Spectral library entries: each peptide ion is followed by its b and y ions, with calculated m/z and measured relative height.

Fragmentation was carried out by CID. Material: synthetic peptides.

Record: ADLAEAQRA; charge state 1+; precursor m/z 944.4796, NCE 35
445.2518 70 y4
500.2351 10 b5
699.3308 10 b7
758.4155 999 y7
855.4319 140 b8
873.4424 270 y8

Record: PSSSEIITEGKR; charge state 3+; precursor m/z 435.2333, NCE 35
175.1190 40 y1
185.0921 60 b2
295.6665 170 y5^2+
352.2085 110 y6^2+
360.2354 180 y3
408.7505 130 y7^2+
473.2718 30 y8^2+
488.1987 120 b5
489.2780 170 y4
516.7878 80 y9^2+
560.3038 470 y10^2+
565.2904 50 b11^2+
590.3256 500 y5
601.2828 330 b6
603.8199 999 y11^2+
703.4097 110 y6
714.3668 50 b7
816.4938 20 y7

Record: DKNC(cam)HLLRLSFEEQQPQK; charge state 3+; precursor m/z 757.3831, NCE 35
244.1292 31 b2
275.1714 31 y2
358.1721 15 b3
372.2242 338 y3
500.2827 46 y4
517.2511 15 y8^2+
518.2028 46 b4
519.2691 92 b8^2+
575.8111 77 b9^2+
617.3091 31 y10^2+
619.3271 246 b10^2+
628.3413 169 y5
655.2617 77 b5
692.8613 138 b11^2+
695.3597 246 y11^2+
768.3458 46 b6
808.4437 261 y13^2+
821.9039 307 b13^2+
876.9732 507 y14^2+
881.4298 108 b7
886.4265 476 y7
949.9625 999 b15^2+
956.9885 569 y15^2+
998.4889 77 b16^2+
1014.0100 922 y16^2+
1033.4949 184 y8
1062.5182 230 b17^2+
1120.5270 123 y9
1150.6150 15 b9
1233.6110 61 y10
1237.6470 15 b10

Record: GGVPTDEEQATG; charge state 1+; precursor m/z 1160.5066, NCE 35
412.2191 10 b5
527.2460 30 b6
656.2886 50 b7
749.2948 40 y7
785.3312 90 b8
850.3425 10 y8
913.3898 270 b9
947.3953 999 y9
984.4269 819 b10
1046.4636 80 y10
1085.4746 689 b11
1103.4851 10 y11

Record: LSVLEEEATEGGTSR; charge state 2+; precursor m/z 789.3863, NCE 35
262.1510 50 y2
300.1918 50 b3
354.1696 20 y7^2+
363.1987 90 y3
389.6881 10 y8^2+
413.2758 70 b4
420.2201 240 y4
477.2416 999 y5
518.7307 30 y10^2+
542.3184 90 b5
583.2520 20 y11^2+
606.2842 480 y6
639.7941 40 y12^2+
671.3610 120 b6
689.3282 180 y13^2+
707.3318 709 y7
732.8442 30 y14^2+
778.3690 470 y8
800.4036 60 b7
871.4407 190 b8
907.4116 380 y9
972.4884 110 b9
1036.4541 480 y10
1101.5310 260 b10
1158.5525 130 b11
1165.4967 380 y11
1215.5740 70 b12
1278.5808 170 y12
1316.6216 60 b13
1377.6492 20 y13
1403.6537 20 b14

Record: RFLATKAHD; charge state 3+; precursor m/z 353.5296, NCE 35
134.0448 119 y1
209.1341 54 b3^2+
235.6215 22 y4^2+
244.6526 22 b4^2+
271.1037 43 y2
286.1454 195 y5^2+
295.1765 33 b5^2+
304.1768 163 b2
321.6639 54 y6^2+
342.1408 348 y3
394.7425 22 b7^2+
417.2609 358 b3
451.7402 22 y8^2+
463.2720 999 b8^2+
470.2358 163 y4
488.2980 293 b4
571.2834 217 y5
589.3456 87 b5
642.3206 43 y6

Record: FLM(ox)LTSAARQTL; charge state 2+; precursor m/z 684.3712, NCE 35
233.1496 96 y2
261.1598 77 b2
361.2082 38 y3
373.7114 19 y7^2+
408.1952 192 b3
424.2352 38 y8^2+
480.7773 19 y9^2+
504.2708 38 b9^2+
517.3093 327 y4
521.2792 96 b4
554.2950 192 y10^2+
568.3000 173 b10^2+
588.3464 365 y5
610.8370 135 y11^2+
618.8239 999 b11^2+
622.3269 346 b5
659.3835 519 y6
709.3589 77 b6
746.4155 577 y7
780.3961 154 b7
847.4632 365 y8
851.4332 96 b8
960.5472 307 y9
1007.5342 230 b9
1107.5826 135 y10
1135.5929 154 b10

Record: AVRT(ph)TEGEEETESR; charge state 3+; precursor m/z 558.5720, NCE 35
171.1128 30 b2
175.1190 60 y1
246.6243 40 y4^2+
254.6176 30 b4^2+
262.1510 340 y2
305.1414 20 b5^2+
311.1456 60 y5^2+
327.2139 130 b3
369.6628 160 b6^2+
375.6669 110 y6^2+
391.1936 420 y3
398.1735 110 b7^2+
440.1881 80 y7^2+
462.6948 450 b8^2+
468.6989 150 y8^2+
492.2412 999 y4
508.2279 140 b4
527.2161 999 b9^2+
533.2202 220 y9^2+
583.7440 40 y10^2+
591.7374 559 b10^2+
609.2756 40 b5
621.2839 689 y5
642.2612 220 b11^2+
674.2510 40 y11^2+
706.7825 90 b12^2+
738.3182 440 b6
750.3264 549 y6
752.3016 190 y12^2+
795.3397 130 b7
801.8358 190 y13^2+
879.3690 40 y7
924.3823 290 b8
936.3905 110 y8
1053.4248 60 b9
1182.4674 10 b10

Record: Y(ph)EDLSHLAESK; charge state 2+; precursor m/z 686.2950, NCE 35
234.1448 350 y2
274.1579 10 y5^2+
342.6874 60 y6^2+
363.1874 150 y3
373.0795 410 b2
386.2034 70 y7^2+
413.1444 20 b6^2+
434.2245 420 y4
442.7455 130 y8^2+
469.6864 140 b7^2+
488.1065 240 b3
500.2589 440 y9^2+
505.2050 50 b8^2+
547.3086 460 y5
564.7802 180 y10^2+
569.7263 140 b9^2+
601.1906 170 b4
613.2422 410 b10^2+
771.3995 859 y7
825.2815 200 b6
884.4836 480 y8
938.3655 410 b7
999.5106 390 y9
1009.4026 350 b8
1128.5531 40 y10
1138.4452 999 b9
1225.4773 240 b10

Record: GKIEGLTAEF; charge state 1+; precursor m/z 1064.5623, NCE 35
428.2504 70 b4
467.2137 60 y4
485.2718 50 b5
580.2977 150 y5
598.3559 360 b6
637.3192 40 y6
699.4036 200 b7
766.3618 50 y7
770.4407 460 b8
879.4458 40 y8
899.4833 999 b9

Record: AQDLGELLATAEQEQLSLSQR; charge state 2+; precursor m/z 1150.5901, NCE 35
390.2096 320 y3
428.2140 20 b4
485.2354 20 b5
503.2936 200 y4
590.3256 689 y5
614.2780 50 b6
695.3521 20 y12^2+
703.4097 350 y6
727.3621 130 b7
831.4683 350 y7
840.4462 260 b8
911.4833 270 b9
960.5109 400 y8
993.5287 20 y18^2+
1012.5309 180 b10
1051.0422 10 y19^2+
1083.5681 110 b11
1088.5695 430 y9
1115.0715 10 y20^2+
1212.6107 110 b12
1217.6121 759 y10
1288.6492 779 y11
1340.6692 120 b13
1389.6969 989 y12
1460.7340 999 y13
1469.7118 130 b14
1573.8180 360 y14
1597.7704 150 b15
1686.9021 140 y15
1710.8545 300 b16
1797.8865 100 b17
1815.9447 20 y16
1872.9662 60 y17
1910.9706 150 b18
1998.0026 30 b19

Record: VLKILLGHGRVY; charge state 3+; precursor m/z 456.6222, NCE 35
182.0812 12 y1
213.1598 74 b2
227.6730 12 b4^2+
316.1692 160 y5^2+
341.2547 12 b3
344.6799 86 y6^2+
401.2219 74 y7^2+
437.7973 74 b8^2+
494.2722 160 y4
514.3060 579 y9^2+
567.4229 25 b5
578.3535 999 y10^2+
593.8928 25 b11^2+
631.3311 37 y5
634.8955 382 y11^2+
680.5069 25 b6
688.3525 111 y6
737.5284 25 b7
801.4366 37 y7
914.5207 25 y8

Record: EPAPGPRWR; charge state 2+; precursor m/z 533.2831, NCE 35
227.1026 30 b2
384.7168 80 y6^2+
420.2354 80 y7^2+
468.7617 999 y8^2+
517.2994 40 y3
549.2667 40 b6
614.3521 20 y4
768.4264 20 y6
891.4471 10 b8

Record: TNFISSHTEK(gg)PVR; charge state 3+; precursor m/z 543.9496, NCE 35
216.0979 120 b2
363.1663 100 b3
371.2401 40 y3
422.2378 10 y6^2+
476.2504 20 b4
490.7672 40 y7^2+
534.2833 60 y8^2+
577.7993 549 y9^2+
613.3780 20 y4
630.3044 30 b10^2+
634.3413 350 y10^2+
707.8755 999 y11^2+
742.4206 20 y5
764.8970 20 y12^2+
843.4683 10 y6